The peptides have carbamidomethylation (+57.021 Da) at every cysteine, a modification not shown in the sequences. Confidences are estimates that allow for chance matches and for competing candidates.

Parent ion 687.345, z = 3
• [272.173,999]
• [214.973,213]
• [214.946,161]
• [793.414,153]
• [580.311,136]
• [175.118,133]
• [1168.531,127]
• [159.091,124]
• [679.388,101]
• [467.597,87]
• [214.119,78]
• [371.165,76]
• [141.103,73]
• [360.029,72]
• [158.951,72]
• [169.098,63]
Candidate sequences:
1) HLDTIVNVPAPSWDAGDPR [0.90]
Chemical formula: C91H138N26O29
Calculated mass: 2059.0123 Da
Share of listed intensity explained: 74%
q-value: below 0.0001
Order not fixed by the main ion series: H1-I5, P9-D17
What each peak is: 272.17: y2, 793.41: b7, 580.31: b5, 175.12: y1, 1168.53: y11, 159.09: Imm-W, 679.39: b6, 214.12: VN internal, 141.10: PA-28 internal, 169.10: PA internal

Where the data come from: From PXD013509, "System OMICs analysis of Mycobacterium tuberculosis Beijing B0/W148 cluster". Origin (species): Mycobacterium tuberculosis. The sample: material: cells; medium: Middlebrook 7H9 with OADC; extract: whole-cell lysate, in-gel trypsin digest. Proteins were proteolysed with trypsin. Mass spectrometer: Q Exactive.